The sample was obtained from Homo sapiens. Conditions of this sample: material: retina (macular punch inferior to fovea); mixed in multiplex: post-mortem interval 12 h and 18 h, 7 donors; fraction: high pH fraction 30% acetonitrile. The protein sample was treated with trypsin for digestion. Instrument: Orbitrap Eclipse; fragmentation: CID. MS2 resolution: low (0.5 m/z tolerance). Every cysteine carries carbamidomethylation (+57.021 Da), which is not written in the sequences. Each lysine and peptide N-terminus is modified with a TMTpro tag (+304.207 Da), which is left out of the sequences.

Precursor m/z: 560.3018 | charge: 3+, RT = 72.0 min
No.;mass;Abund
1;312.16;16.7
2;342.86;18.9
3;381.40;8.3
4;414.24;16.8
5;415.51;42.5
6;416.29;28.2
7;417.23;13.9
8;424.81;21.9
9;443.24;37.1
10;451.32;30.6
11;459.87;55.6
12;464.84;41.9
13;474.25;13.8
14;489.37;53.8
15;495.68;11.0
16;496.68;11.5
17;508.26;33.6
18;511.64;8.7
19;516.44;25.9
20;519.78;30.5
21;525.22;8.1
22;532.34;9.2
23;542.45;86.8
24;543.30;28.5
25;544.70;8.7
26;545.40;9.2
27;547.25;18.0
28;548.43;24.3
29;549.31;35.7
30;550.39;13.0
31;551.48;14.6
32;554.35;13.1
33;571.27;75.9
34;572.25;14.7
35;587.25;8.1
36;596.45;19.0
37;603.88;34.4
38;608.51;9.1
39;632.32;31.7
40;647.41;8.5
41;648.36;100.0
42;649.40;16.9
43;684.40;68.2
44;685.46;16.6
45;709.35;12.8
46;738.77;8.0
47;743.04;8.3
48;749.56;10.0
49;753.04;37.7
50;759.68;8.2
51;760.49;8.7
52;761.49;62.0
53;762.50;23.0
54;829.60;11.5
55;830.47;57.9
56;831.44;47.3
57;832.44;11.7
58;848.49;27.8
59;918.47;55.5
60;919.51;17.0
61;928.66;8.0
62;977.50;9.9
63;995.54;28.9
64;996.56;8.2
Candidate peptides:
1. EDVLSFIQMHR	99%
Modifications: only the fixed ones | Theoretical neutral mass: 1677.8833 Da | Mass error: +0.2 ppm | Matched intensity: 50% | Cleavages seen: 9 of 10 | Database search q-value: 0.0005 | From protein: Cap-specific mRNA (nucleoside-2'-O-)-methyltransferase 1 (CMTR1, Q8N1G2) | Location: 824-834 | Taxon: Homo sapiens | Observed mass: 1677.884 Da | Order taken from the database: E1-D2
Identified fragments:
ion	m/z
y2	312.16
y3	443.24
y4	571.27
y5 2+	342.86
y7	918.47
y7 2+	459.87
y8 2+	516.44
b2	549.31
b3	648.36
b4	761.49
b5	848.49
b5 2+	424.81
b6	995.54
b10 2+	753.04
b6-H2O	977.50
b6-H2O 2+	489.37
y5 or b9 2+	684.40
b2 M+1	550.39
y4 M+1	572.25
b3 M+1	649.40
b4 M+1	762.50
y7 M+1	919.51
b6 M+1	996.56